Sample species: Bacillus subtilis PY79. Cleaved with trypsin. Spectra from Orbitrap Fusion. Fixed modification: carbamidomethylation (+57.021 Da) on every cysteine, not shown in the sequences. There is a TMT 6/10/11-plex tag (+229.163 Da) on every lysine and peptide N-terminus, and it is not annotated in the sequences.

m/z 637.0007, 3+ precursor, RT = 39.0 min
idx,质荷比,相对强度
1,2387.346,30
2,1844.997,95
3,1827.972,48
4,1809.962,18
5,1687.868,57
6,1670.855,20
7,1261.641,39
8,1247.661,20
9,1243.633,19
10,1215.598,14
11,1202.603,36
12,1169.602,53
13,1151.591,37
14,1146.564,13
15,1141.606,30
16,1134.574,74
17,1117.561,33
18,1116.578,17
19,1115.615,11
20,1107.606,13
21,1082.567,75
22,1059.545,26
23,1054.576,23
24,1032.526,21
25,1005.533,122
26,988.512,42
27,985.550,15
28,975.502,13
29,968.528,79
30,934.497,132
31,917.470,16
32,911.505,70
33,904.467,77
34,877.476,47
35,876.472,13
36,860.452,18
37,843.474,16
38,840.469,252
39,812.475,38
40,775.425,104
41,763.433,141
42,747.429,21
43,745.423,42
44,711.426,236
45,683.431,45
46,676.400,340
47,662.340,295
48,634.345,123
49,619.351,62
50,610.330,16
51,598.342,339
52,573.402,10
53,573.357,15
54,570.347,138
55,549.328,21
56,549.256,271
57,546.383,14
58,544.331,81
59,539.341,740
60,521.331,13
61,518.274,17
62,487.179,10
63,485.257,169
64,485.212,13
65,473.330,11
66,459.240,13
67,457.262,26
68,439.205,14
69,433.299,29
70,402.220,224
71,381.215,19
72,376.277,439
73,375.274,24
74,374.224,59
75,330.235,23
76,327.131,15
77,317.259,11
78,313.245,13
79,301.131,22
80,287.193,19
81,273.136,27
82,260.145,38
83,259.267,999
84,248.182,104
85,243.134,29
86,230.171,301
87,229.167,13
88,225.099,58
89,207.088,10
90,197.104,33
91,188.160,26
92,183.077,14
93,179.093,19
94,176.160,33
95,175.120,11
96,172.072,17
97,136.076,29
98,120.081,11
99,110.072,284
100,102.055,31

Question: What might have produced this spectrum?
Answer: GDM[Oxidation]IIEAGNSHYK, confident

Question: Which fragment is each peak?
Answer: 102.06 = imm. E, 110.07 = imm. H, 136.08 = imm. Y, 172.07 = internal GN, 197.10 = internal SH-CO, 207.09 = internal SH-H2O, 225.10 = internal SH, 230.17 = whole tag, 243.13 = internal IE, 273.14 = internal HY-CO, 287.19 = b1, 301.13 = internal HY, 374.22 = a2, 376.28 = y1, 402.22 = b2, 459.24 = y6-NH3^2, 485.26 = b3-CH4SO, 521.33 = y2-H2O, 539.34 = y2, 549.26 = b3, 598.34 = b4-CH4SO, 634.35 = a4, 662.34 = b4, 676.40 = y3, 711.43 = b5-CH4SO, 745.42 = y4-H2O, 747.43 = a5, 763.43 = y4, 775.43 = b5, 840.47 = b6-CH4SO, 860.45 = y5-NH3, 876.47 = a6, 877.48 = y5, 904.47 = b6, 911.51 = b7-CH4SO, 917.47 = y6-NH3, 934.50 = y6, 968.53 = b8-CH4SO, 975.50 = b7, 988.51 = y7-NH3, 1005.53 = y7, 1032.53 = b8, 1082.57 = b9-CH4SO, 1117.56 = y8-NH3, 1134.57 = y8, 1146.56 = b9, 1169.60 = b10-CH4SO, 1215.60 = b10-H2O, 1247.66 = y9

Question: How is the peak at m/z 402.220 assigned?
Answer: The annotation at m/z 402.220 is b2, which stands for the first 2 residues (GD), charge 1+.